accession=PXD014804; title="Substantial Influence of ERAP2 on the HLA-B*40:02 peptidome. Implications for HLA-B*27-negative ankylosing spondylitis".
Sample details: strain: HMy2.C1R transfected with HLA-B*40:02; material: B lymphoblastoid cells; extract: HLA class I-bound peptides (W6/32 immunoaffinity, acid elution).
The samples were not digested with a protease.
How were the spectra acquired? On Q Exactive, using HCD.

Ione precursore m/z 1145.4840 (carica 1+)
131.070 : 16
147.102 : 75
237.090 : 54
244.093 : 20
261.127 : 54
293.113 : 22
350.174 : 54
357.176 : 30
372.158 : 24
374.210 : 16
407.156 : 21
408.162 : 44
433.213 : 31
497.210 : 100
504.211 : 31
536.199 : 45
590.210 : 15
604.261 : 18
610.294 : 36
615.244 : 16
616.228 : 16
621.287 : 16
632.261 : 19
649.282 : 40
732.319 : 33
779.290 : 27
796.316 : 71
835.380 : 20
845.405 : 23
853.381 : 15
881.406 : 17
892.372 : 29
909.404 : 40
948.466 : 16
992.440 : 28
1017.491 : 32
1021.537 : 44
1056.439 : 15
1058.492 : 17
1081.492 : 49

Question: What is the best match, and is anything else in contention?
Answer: YENELM(+15.99)LMS
Probability: 99%

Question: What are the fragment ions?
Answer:
  237.09 y2
  244.09 internal EN
  261.13 internal LM(+15.99)
  293.11 b2
  350.17 y3
  357.18 internal NEL
  374.21 internal LM(+15.99)L
  407.16 b3
  433.21 y4-CH4SO
  497.21 y4
  504.21 internal NELM(+15.99)
  536.20 b4
  610.29 y5
  621.29 a5
  632.26 b5-NH3
  649.28 b5
  732.32 b6-CH4SO
  779.29 b6-NH3
  796.32 b6
  845.41 b7-CH4SO
  853.38 y7
  881.41 a7
  892.37 b7-NH3
  909.40 b7
  1081.49 p-CH4SO

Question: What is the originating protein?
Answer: Coatomer subunit zeta-2 (COPZ2, Q9P299), residues 117 to 125.